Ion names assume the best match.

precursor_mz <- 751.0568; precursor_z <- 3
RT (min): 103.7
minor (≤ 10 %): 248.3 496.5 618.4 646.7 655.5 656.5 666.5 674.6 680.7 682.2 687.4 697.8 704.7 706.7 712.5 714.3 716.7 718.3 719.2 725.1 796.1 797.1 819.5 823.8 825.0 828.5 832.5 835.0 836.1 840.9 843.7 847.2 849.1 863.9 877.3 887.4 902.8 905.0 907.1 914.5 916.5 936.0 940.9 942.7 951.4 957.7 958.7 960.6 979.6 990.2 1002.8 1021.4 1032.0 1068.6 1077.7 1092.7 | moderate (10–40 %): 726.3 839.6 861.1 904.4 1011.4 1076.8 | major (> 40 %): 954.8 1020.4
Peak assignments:
y2: 248.3
y6: 726.3
y7: 839.6
y14++: 796.1
y16++: 904.4
y17++: 954.8
y18++: 1020.4
y19++: 1076.8
y18-H2O++ or y18-NH3++: 1011.4
ID: VLMTSEDLAPNKILAEYDTK
Assignment confidence: confident
Mods: none
Formula: C99H163N23O34S
Explained intensity: 50%
Organism: Haloferax volcanii

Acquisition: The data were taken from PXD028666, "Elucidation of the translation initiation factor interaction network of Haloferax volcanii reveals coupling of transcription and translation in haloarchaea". Organism: Haloferax volcanii. Cleaved with trypsin. Acquisition details: instrument LTQ Orbitrap Velos, fragmentation CID. The fragment scans are low resolution (about ±0.5 m/z).